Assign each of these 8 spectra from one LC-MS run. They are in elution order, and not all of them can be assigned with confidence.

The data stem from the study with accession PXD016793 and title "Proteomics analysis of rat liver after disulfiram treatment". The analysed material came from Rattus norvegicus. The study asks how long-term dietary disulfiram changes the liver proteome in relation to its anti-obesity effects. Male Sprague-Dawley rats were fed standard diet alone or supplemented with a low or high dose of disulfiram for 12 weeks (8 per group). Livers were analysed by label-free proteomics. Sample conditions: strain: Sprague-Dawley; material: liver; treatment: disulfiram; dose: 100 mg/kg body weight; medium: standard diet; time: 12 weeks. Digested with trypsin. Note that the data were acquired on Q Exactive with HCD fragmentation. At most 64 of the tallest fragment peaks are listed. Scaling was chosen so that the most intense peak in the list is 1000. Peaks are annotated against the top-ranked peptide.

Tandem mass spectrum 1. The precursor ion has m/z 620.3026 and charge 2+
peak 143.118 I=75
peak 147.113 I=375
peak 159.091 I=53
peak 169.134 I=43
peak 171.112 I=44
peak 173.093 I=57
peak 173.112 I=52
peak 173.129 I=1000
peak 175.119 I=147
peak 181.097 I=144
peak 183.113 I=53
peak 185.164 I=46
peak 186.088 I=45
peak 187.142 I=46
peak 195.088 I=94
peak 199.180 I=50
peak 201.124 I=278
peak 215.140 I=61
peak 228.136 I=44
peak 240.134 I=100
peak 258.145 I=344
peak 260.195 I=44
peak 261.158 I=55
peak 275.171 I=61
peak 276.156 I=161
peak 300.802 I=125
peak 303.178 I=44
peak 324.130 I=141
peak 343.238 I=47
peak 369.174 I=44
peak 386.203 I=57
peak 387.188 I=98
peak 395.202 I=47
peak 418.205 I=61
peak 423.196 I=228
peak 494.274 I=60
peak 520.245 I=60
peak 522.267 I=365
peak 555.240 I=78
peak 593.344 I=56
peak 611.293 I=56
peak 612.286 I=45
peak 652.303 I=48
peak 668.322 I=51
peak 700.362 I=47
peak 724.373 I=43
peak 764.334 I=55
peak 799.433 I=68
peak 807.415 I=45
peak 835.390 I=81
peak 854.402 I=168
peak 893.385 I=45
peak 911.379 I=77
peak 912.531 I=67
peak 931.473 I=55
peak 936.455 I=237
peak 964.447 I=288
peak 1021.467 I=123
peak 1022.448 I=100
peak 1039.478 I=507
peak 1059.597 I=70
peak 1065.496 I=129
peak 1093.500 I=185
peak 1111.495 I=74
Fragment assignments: y1 +K = 147.11, y2 +E = 276.16, y4 +QE(+21.98) = 555.24, y5 +L = 668.32, y6 +W = 854.40, y8 +GQ = 1039.48, y8++ = 520.25, b2 +SL = 201.12, b3 +G = 258.15, b4 +Q = 386.20, b8 = 964.45, b9 +E = 1093.50, y8-H2O = 1021.47, y8-NH3 = 1022.45, b2-H2O = 183.11, b3-H2O = 240.13, b4-NH3 = 369.17, a2 = 173.13, a8 = 936.46, a9 = 1065.50, p-H2O++ = 611.29, internal LG-CO = 143.12, internal LG = 171.11, internal GQ = 186.09, immonium W = 159.09
Best match: SLGQWLQEEK, carrying a sodium ion in place of a proton (+21.982 Da) at an undetermined site - probable

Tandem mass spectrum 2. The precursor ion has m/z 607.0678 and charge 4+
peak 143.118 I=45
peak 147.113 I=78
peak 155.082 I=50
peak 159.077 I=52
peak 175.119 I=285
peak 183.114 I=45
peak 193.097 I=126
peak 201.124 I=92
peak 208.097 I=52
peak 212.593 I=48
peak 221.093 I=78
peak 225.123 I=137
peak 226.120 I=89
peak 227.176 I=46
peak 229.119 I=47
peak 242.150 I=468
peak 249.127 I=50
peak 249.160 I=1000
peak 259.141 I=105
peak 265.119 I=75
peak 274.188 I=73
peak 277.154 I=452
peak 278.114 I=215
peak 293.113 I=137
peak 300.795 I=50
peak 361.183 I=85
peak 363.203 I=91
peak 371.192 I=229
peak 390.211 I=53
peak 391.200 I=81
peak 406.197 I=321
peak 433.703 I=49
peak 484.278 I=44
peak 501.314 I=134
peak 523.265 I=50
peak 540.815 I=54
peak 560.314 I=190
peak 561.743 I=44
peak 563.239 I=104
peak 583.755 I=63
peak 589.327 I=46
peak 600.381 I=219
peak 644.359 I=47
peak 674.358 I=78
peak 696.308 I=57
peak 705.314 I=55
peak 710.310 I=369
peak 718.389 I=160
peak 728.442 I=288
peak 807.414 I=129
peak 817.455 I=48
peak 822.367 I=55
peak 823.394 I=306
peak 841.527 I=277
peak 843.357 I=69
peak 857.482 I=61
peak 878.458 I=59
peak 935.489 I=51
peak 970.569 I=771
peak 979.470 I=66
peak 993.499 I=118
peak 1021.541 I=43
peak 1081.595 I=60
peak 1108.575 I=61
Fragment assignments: y1 +K = 147.11, y7 = 807.41, y9 +TL = 1021.54, y10 +S = 1108.58, b5 = 523.27, b8++ +VED = 433.70, b9 +L = 979.47, b2-NH3 = 183.11
Best match: KAADHVEDLPGALSTLSDLHAHK - likely

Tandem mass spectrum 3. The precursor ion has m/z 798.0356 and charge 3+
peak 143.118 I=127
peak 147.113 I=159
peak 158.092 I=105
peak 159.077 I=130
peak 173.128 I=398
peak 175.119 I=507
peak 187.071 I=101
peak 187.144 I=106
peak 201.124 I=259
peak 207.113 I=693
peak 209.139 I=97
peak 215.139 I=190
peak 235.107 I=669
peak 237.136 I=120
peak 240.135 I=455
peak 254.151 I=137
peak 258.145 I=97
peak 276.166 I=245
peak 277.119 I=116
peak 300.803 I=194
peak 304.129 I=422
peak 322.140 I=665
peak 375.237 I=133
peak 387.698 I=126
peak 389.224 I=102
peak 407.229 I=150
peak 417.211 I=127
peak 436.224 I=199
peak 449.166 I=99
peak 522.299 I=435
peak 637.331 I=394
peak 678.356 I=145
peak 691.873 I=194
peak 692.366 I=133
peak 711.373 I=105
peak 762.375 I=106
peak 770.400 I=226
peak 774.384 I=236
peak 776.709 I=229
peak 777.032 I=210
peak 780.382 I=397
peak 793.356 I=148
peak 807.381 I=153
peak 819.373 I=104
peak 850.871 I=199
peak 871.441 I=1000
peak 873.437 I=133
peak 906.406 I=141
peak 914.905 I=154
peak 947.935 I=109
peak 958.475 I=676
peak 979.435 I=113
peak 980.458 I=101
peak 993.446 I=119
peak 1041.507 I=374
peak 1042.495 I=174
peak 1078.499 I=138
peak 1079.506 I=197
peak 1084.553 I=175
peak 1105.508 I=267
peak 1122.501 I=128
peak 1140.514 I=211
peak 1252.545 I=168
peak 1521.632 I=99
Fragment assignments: y1 +R = 175.12, y2 +T = 276.17, y3 +V = 375.24, y4 +F = 522.30, y5 +D = 637.33, y6 +H = 774.38, y6++ = 387.70, y7 +P = 871.44, y7++ = 436.22, y8 +S = 958.48, y9 +M(+15.99) = 1105.51, y13++ = 793.36, y14++ +N(+0.98) = 850.87, y15++ +K = 914.91, y16++ +E = 979.44, y18++ +SI = 1079.51, b2 +YA = 235.11, b3 +S = 322.14, b6 +IEK = 692.37, b7 +N(+0.98) = 807.38, b9 +GE = 993.45, b10 +F = 1140.51, b13 +FM(+15.99)S = 1521.63, y1-NH3 = 158.09, y9-CH4SO = 1041.51, y15-NH3++ = 906.41, b3-H2O = 304.13, b4-H2O = 417.21, b10-H2O = 1122.50, a2 = 207.11, internal AS = 159.08, internal SI-CO = 173.13, internal GE = 187.07, internal SI = 201.12, internal EK-H2O = 240.14, internal EK = 258.15, internal EF = 277.12, internal N(+0.98)GEF = 449.17
Best match: YASIEKN(+0.98)GEFFM(+15.99)SPHDFVTR - confident
Modifications: deamidation on N7 and oxidation on M12 | Elemental formula: C108H154N26O34S | Mass error: +0.3 ppm | Explained intensity: 72% | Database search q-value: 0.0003

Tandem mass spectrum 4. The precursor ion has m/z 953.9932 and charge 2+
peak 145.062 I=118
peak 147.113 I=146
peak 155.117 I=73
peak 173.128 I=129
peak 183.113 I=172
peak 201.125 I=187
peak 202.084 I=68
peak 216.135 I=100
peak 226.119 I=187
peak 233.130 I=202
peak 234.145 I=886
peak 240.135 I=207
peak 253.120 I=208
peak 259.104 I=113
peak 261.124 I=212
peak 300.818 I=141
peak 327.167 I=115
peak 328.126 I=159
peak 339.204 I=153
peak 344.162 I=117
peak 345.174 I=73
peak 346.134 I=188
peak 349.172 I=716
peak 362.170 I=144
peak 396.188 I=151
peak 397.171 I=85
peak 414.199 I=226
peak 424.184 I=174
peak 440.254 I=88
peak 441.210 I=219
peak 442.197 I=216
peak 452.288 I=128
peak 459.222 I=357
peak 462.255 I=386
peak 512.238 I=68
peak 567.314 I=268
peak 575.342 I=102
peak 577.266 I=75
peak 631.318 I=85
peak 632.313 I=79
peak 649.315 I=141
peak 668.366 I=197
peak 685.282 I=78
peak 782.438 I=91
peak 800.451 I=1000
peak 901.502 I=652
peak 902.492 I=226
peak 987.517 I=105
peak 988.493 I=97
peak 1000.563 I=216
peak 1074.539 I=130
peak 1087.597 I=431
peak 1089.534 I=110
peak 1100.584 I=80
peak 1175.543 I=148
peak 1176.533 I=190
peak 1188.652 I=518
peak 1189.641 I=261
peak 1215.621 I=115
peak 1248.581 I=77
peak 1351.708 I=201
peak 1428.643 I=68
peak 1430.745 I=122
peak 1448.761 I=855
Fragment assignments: y1 +K = 147.11, y2 +S = 234.15, y3 +N(+0.98) = 349.17, y4 +I = 462.26, y5 +I = 575.34, y7 +PQ = 800.45, y8 +T = 901.50, y9 +V = 1000.56, y10 +S = 1087.60, y11 +T = 1188.65, y12 +Y = 1351.71, y13 +P = 1448.76, b2 +LS = 201.13, b4 +GS = 345.17, b5 +N = 459.22, y2-H2O = 216.14, y7-H2O = 782.44, y13-H2O = 1430.75, b2-H2O = 183.11, b3-H2O = 240.14, b4-H2O = 327.17, b5-H2O = 441.21, b5-NH3 = 442.20, b11-H2O = 1089.53, a2 = 173.13, internal SG = 145.06, internal SN = 202.08, internal PQ = 226.12, internal PY-CO = 233.13, internal GSN = 259.10, internal PY = 261.12, internal PQI = 339.20, internal PYT-H2O = 344.16, internal SGSN = 346.13, internal PYT = 362.17, internal TPQI = 440.25, internal PQII = 452.29, internal PQIIN(+0.98) = 567.31, internal PYTSVT = 649.32
Best match: LSGSNPYTSVTPQIIN(+0.98)SK - confident
Modifications: deamidation on N16 | Elemental formula: C83H135N21O30 | Mass error: +1.8 ppm | Explained intensity: 76% | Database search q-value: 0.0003

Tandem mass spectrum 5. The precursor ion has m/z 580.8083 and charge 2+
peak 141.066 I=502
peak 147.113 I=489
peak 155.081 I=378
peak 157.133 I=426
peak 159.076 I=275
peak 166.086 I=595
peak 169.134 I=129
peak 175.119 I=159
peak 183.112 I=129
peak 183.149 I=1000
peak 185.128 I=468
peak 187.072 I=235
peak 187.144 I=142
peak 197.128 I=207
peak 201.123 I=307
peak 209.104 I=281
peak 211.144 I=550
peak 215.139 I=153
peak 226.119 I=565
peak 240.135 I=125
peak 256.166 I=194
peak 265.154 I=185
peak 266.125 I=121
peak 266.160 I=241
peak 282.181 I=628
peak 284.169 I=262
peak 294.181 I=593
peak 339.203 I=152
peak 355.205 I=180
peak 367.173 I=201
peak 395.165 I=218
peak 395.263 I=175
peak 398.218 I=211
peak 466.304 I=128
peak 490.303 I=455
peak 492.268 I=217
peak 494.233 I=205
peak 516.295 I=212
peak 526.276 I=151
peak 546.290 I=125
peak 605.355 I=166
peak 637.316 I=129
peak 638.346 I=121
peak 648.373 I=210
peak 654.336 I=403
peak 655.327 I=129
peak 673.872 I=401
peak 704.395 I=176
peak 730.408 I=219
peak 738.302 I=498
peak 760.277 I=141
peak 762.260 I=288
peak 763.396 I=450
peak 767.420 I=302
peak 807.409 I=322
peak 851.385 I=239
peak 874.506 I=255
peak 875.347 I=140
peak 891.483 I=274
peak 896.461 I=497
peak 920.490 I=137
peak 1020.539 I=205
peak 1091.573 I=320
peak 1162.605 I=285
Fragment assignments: y1 +F = 166.09, y2 +V = 265.15, y6 = 763.40, b3 +IFH = 398.22, b4 +Q = 526.28, b5 +Q = 654.34, b6 +L = 767.42, b7 +E = 896.46
Best match: IFHQQLEVF - confident
Modifications: none | Elemental formula: C56H81N13O14 | Mass error: -0.5 ppm | Explained intensity: 15% | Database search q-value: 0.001

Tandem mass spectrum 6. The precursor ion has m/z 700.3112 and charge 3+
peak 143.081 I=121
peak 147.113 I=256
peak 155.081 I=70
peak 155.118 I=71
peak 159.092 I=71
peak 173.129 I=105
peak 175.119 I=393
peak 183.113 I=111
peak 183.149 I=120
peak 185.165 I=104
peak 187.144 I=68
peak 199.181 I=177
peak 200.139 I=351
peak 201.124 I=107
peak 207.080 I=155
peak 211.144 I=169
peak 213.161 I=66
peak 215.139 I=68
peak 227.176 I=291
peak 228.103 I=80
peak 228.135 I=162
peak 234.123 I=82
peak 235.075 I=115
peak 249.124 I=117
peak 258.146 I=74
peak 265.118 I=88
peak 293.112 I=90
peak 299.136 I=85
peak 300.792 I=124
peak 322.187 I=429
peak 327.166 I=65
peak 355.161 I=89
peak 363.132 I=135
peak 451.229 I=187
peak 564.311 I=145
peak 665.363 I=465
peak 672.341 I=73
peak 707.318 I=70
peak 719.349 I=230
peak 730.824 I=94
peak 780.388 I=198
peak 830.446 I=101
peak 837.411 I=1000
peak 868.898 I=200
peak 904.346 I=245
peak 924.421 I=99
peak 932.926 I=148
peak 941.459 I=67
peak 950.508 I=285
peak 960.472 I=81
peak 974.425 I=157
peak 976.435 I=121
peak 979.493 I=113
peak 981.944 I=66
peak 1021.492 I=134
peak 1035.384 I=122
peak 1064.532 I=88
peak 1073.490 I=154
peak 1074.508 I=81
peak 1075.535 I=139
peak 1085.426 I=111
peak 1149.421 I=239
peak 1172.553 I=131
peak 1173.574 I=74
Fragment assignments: y1 +R = 175.12, y2 +F = 322.19, y3 +E = 451.23, y4 +I = 564.31, y5 +T = 665.36, y6 +D = 780.39, y7 +G = 837.41, y9 +NI = 1064.53, y12++ +E(+21.98)NM = 730.82, y14++ +YL = 868.90, y15++ +Q = 932.93, y16++ +S = 976.44, b2 +M(+15.99)S = 235.08, b3 +Q = 363.13, b7 = 904.35, b8 +M = 1035.38, b9 +N = 1149.42, y15-NH3++ = 924.42, b3-CH4SO = 299.14, b9-CH4SO = 1085.43, a2 = 207.08, internal TI-CO = 187.14, internal NI-CO = 200.14, internal TI = 215.14, internal NI = 228.14
Best match: M(+15.99)SQYLENMNIGDTIEFR, carrying a sodium ion in place of a proton (+21.982 Da) at an undetermined site - probable

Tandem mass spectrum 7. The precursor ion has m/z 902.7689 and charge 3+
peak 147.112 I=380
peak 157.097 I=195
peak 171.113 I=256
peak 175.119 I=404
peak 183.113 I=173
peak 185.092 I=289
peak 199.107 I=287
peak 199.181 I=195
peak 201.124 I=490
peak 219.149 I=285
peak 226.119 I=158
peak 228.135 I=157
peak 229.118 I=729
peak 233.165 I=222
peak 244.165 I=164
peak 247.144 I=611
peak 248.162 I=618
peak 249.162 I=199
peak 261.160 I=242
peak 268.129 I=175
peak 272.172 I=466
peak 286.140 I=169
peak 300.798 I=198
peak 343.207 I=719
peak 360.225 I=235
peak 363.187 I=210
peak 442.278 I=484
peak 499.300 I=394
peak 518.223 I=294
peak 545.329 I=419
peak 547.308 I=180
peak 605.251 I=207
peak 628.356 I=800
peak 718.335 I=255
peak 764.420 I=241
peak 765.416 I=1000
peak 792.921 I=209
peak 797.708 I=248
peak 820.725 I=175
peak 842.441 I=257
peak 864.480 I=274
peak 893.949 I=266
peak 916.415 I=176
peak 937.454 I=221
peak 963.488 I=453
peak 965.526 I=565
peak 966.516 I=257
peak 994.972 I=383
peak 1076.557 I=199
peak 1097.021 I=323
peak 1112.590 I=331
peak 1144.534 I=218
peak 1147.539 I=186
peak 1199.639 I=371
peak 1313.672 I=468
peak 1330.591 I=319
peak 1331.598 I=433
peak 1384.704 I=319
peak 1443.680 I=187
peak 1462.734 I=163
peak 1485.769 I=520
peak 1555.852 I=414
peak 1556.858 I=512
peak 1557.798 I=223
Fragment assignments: y1 +R = 175.12, y2 +P = 272.17, y3 +A = 343.21, y4 +V = 442.28, y5 +W = 628.36, y6 +H = 765.42, y7 +V = 864.48, y8 +T = 965.53, y9 +F = 1112.59, y10 +S = 1199.64, y11 +N = 1313.67, y12 +A = 1384.70, y13 +T = 1485.77, y14++ +V = 792.92, y16++ +SD = 893.95, y17++ +S = 937.45, y18++ +D = 994.97, y20++ +GF = 1097.02, y21++ +T = 1147.54, b2 +LD = 229.12, b7 = 718.34, a2 = 201.12, internal SP-CO = 157.10, internal VA = 171.11, internal SP = 185.09, internal PT = 199.11, internal SPT-H2O = 268.13, internal SPT = 286.14, internal PTGFD = 518.22
Best match: LDSPTGFDSSDVTANSFTVHWVAPR - confident
Modifications: none | Elemental formula: C120H176N32O40 | Mass error: +4.7 ppm | Explained intensity: 54% | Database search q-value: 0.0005

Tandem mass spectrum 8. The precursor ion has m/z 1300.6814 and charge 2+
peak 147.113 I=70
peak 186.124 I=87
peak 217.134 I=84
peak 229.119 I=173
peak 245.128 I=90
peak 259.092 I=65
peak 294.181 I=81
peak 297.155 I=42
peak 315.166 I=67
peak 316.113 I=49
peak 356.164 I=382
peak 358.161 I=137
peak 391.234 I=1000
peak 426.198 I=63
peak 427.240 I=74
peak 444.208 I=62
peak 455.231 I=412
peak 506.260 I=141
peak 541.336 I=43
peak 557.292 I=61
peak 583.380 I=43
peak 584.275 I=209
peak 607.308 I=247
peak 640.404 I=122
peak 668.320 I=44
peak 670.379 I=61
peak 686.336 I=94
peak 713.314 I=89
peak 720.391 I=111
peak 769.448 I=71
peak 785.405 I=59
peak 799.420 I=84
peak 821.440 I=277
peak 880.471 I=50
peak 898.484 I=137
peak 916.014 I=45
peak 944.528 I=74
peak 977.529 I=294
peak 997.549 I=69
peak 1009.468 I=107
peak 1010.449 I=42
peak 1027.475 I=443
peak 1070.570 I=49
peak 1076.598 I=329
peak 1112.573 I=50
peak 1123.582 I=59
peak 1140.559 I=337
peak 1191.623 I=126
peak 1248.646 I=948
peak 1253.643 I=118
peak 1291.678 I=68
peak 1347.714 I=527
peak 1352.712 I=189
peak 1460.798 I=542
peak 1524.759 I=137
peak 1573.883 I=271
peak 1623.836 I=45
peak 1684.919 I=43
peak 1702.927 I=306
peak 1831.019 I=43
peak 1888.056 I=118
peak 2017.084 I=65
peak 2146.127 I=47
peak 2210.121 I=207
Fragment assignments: y1 +K = 147.11, y2 +F = 294.18, y3 +P = 391.23, y4 +D = 506.26, y5 +T = 607.31, y6 +I = 720.39, y7 +T = 821.44, y9 +GV = 977.53, y10 +V = 1076.60, y11 +D = 1191.62, y12 +G = 1248.65, y13 +V = 1347.71, y14 +L = 1460.80, y15 +I = 1573.88, y16 +E = 1702.93, y17 +K = 1831.02, y17++ = 916.01, y18 +G = 1888.06, y18++ = 944.53, y19 +E = 2017.08, y20 +E = 2146.13, b3 +C(+39.99)IV = 356.16, b4 +V = 455.23, b5 +E = 584.28, b6 +E = 713.31, b9 +GKE = 1027.48, b10 +I = 1140.56, b11 +L = 1253.64, b12 +V = 1352.71, b14 +GD = 1524.76, b15 +V = 1623.84, b21 = 2210.12, y16-H2O = 1684.92, b9-H2O = 1009.47, b9-NH3 = 1010.45, a4 = 427.24, p-H2O++ = 1291.68, internal GK = 186.12, internal PF-CO = 217.13, internal VE = 229.12, internal PF = 245.13, internal EE = 259.09, internal EGK-H2O = 297.16, internal EGK = 315.17, internal EEG = 316.11, internal VEE = 358.16, internal EEGK = 444.21
Best match: C(+39.99)IVVEEGKEILVGDVGVTITDPFK - likely